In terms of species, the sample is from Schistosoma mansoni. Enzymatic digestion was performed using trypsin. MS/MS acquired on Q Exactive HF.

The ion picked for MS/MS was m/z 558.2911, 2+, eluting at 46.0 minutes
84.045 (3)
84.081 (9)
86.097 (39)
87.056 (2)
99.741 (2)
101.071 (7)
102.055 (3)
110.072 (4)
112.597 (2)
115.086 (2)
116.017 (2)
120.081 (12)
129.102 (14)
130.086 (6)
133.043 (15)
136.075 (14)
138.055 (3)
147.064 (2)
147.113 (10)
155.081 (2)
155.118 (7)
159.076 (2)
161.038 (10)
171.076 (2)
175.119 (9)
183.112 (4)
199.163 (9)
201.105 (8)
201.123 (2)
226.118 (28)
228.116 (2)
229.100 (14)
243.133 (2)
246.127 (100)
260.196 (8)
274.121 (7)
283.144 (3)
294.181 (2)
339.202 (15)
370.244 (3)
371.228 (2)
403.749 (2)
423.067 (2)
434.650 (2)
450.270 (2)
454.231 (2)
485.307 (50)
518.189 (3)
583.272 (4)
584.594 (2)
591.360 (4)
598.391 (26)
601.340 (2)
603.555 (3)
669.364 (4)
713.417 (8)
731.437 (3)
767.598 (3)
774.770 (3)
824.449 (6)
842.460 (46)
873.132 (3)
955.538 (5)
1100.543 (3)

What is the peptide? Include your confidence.
C[Carbamidomethyl]IEDLPQIK (99%)

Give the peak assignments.
246.127 a2
485.307 y4
842.460 y7
86.097 immonium L/I
226.118 internal PQ
598.391 y5
133.043 a1
339.202 internal LPQ
129.102 y1-H2O
147.113 y1
84.081 immonium K-NH3
260.196 y2
713.417 y6
274.121 b2
101.071 immonium Q
130.086 y1-NH3
824.449 y7-H2O
955.538 y8
518.189 b4
84.045 immonium E-H2O
370.244 y3-H2O
102.055 immonium E
454.231 internal DLPQ
243.133 internal IE
371.228 y3-NH3